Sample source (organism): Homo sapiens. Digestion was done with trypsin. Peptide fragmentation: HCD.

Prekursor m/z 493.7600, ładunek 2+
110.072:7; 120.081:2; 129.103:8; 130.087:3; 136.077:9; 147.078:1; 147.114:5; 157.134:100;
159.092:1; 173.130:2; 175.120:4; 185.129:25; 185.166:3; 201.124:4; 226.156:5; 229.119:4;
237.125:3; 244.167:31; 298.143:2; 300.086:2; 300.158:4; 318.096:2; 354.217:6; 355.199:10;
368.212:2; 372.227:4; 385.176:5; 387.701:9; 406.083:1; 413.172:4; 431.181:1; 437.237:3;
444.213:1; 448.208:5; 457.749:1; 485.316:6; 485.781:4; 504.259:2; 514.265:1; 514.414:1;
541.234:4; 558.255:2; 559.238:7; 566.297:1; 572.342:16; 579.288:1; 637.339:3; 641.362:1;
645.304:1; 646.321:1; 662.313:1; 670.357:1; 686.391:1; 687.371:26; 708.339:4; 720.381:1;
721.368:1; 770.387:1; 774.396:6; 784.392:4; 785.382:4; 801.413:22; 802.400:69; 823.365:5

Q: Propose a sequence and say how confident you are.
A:
  ALDN(deam)SLQPK: 90%

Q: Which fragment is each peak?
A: y1-H2O (129.103), y1-NH3 (130.087), y1 (147.114), a2 (157.134), int(SL-CO) (173.130), b2 (185.129), int(SL) (201.124), y2-H2O (226.156), int(LD) (229.119), y2 (244.167), int(DN(deam)S-H2O) (300.086), b3 (300.158), int(DN(deam)S) (318.096), y3-H2O (354.217), y3-NH3 (355.199), y3 (372.227), int(LDN(deam)S) (431.181), int(N(deam)SLQ) (444.213), y5 (572.342), y6 (687.371), y7-H2O (784.392), y7 (802.400)

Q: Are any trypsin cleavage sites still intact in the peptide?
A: It has none.

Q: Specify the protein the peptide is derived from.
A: tRNA-splicing endonuclease subunit Sen54 (TSEN54, Q7Z6J9), residues 216 to 224.

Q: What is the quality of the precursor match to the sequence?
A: Calculated m/z: 493.7613; error: -2.6 ppm.